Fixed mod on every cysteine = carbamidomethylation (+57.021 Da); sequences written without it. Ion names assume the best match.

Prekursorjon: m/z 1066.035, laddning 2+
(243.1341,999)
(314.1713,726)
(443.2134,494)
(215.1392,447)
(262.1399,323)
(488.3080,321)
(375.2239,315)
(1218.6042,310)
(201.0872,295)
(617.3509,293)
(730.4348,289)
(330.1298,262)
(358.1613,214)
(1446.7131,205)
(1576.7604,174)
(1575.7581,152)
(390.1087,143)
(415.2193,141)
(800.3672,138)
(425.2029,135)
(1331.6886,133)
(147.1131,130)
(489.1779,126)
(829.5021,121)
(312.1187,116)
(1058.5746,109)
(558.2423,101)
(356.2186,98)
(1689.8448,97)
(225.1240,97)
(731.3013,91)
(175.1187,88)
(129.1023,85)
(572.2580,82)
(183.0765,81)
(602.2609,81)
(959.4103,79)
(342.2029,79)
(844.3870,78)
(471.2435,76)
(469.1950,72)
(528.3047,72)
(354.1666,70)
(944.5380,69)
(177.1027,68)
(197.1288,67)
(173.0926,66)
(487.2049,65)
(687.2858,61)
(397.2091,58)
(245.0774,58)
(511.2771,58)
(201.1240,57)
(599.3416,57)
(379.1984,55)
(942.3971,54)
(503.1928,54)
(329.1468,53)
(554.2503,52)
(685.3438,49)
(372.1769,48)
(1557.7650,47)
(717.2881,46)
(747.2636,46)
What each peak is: {"147.1131": "y(1) +K", "262.1399": "y(2) +D", "375.2239": "y(3) +L", "488.3080": "y(4) +L", "617.3509": "y(5) +E", "730.4348": "y(6) +L", "829.5021": "y(7) +V", "944.5380": "y(8) +D", "1058.5746": "y(9) +N", "1218.6042": "y(10) +C", "1331.6886": "y(11) +I", "1446.7131": "y(12) +D", "1575.7581": "y(13) +Q[+0.9840]", "243.1341": "b(2) +IE", "314.1713": "b(3) +A", "443.2134": "b(4) +E", "685.3438": "b(6) +LQ[+0.9840]", "800.3672": "b(7) +D", "129.1023": "y(1)-H2O", "599.3416": "y(5)-H2O", "225.1240": "b(2)-H2O", "425.2029": "b(4)-H2O", "215.1392": "a(2)", "415.2193": "a(4)", "173.0926": "int(EA-CO)", "183.0765": "int(EA-H2O)", "201.0872": "int(EA)", "245.0774": "int(Q[+0.9840]D)", "312.1187": "int(EAE-H2O)", "329.1468": "int(NDV)", "330.1298": "int(EAE)", "342.2029": "int(VLE)", "354.1666": "int(ELQ[+0.9840]-H2O)", "356.2186": "int(LEL)", "358.1613": "int(LQ[+0.9840]D)", "372.1769": "int(ELQ[+0.9840])", "390.1087": "int(CND)", "471.2435": "int(LQ[+0.9840]DI)", "487.2049": "int(ELQ[+0.9840]D)", "489.1779": "int(CNDV)", "503.1928": "int(DICN)", "1576.7604": "y(13) 13C"}
What it could be: {"IEAELQ[+0.9840]DICNDVLELLDK": "90%"}
Molecular formula: C91H151N21O35S
Share of listed intensity explained: 84%
Bond coverage: 16 of 17
Source protein: 14-3-3 protein beta/alpha (YWHAB, P31946)

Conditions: organism=Homo sapiens. Digestion protease: trypsin. Fragmentation was done with HCD.